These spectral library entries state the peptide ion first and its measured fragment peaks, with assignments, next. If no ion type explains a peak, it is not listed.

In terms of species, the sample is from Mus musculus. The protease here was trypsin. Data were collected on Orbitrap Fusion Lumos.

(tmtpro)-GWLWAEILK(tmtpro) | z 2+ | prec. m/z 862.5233
159.091  17% <Imm-W>;
305.214  61% <cleaved tag>;
362.235  41% <b1>;
451.319  100% <y1>;
520.319  26% <a2>;
548.314  58% <b2>;
564.403  27% <y2>;
661.399  61% <b3>;
847.477  25% <b4>;
918.510  32% <b5>;
1047.556  37% <b6>;
1063.644  15% <y6>
Chance of being right: 99%

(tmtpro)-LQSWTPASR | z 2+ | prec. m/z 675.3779
158.092  30% <y1-NH3>;
159.091  28% <Imm-W>;
175.118  100% <y1>;
305.214  78% <cleaved tag>;
390.303  17% <a1>;
413.213  34% <y4-NH3>;
418.297  44% <b1>;
430.240  43% <y4>;
633.388  18% <b3>;
804.398  18% <y7>;
819.462  18% <b4>;
932.459  19% <y8>
Chance of being right: 99%